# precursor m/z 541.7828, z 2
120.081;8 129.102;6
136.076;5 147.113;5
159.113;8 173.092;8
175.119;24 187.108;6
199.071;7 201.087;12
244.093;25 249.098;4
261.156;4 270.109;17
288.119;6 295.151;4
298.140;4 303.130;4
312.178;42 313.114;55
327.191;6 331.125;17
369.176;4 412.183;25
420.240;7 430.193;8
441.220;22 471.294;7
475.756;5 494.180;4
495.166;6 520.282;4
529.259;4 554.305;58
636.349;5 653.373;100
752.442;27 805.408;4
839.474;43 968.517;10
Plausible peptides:
- (+43.01)-AESVVLEHR, probability 99%
Modified residues: carbamylation on the N-terminus | Chemical formula: C45H75N15O16 | Monoisotopic mass: 1081.5516 Da | Precursor mass error: -0.5 ppm | Backbone bonds with an ion: 8 of 8 | Protein: Chitinase domain-containing protein 1 (CHID1, Q9BWS9) | Position in protein: 57-65 | Precursor neutral mass: 1081.551 Da
Explained peaks: 175.119 is y1 | 312.178 is y2 | 441.220 is y3 | 554.305 is y4 | 653.373 is y5 | 327.191 is y5^2 | 752.442 is y6 | 839.474 is y7 | 420.240 is y7^2 | 968.517 is y8 | 244.093 is b2 | 331.125 is b3 | 430.193 is b4 | 529.259 is b5 | 295.151 is y2-NH3 | 636.349 is y5-NH3 | 475.756 is y8-H2O^2 | 313.114 is b3-H2O | 412.183 is b4-H2O | 303.130 is a3 | 159.113 is SV-CO internal | 187.108 is SV internal

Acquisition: The material is from Homo sapiens. Recorded for this sample: run type: fraction series; strain: HEK293; material: cells; dose: 250 µg peptide; fraction: 03. Digest: trypsin. MS/MS fragmentation: HCD.